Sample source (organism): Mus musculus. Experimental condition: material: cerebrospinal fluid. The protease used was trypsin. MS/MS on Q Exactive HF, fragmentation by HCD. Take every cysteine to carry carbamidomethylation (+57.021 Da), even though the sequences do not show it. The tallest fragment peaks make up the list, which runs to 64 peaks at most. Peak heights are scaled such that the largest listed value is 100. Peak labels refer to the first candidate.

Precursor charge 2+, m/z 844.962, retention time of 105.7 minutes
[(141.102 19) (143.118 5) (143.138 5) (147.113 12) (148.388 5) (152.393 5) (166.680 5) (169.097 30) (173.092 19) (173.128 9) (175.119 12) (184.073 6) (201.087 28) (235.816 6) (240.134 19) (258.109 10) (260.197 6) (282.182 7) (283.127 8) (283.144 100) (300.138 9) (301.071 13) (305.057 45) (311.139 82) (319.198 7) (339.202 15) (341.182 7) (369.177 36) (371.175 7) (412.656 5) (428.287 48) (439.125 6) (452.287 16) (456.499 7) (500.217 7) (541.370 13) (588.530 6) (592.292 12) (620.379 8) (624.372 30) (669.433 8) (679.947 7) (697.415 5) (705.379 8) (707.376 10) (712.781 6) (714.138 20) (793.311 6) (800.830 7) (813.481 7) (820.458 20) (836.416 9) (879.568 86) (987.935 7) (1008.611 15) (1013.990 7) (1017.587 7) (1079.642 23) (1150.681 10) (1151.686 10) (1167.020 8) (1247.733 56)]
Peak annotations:
ion	m/z
PA-28 internal	141.10
y1	147.11
PA internal	169.10
AE-28 internal	173.09
AE internal	201.09
PAA internal	240.13
y2	260.20
LPA internal	282.18
a2	283.14
MPA internal	300.14
b2	311.14
PLQ internal	339.20
PAAE internal	369.18
MPAA internal	371.18
y4	428.29
PLQL internal	452.29
y5	541.37
PLQLPA internal	620.38
y12^2	624.37
y6	669.43
y8	879.57
y9	1008.61
y10	1079.64
y11	1150.68
y11 isotope	1151.69
y12	1247.73
Interpretation: YFMPAAEPLQLPAIK
Reliability: almost certain
Modified residues: none; Calculated mass: 1687.9008 Da; Share of listed intensity explained: 69%; Cleavages seen: 11 of 14; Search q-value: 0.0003; Species: Mus musculus; Neutral mass: 1687.909 Da; Specificity: one end was not made by the enzyme; Residues whose order the peaks leave open: Y1-F2, P8-L9, P12-A13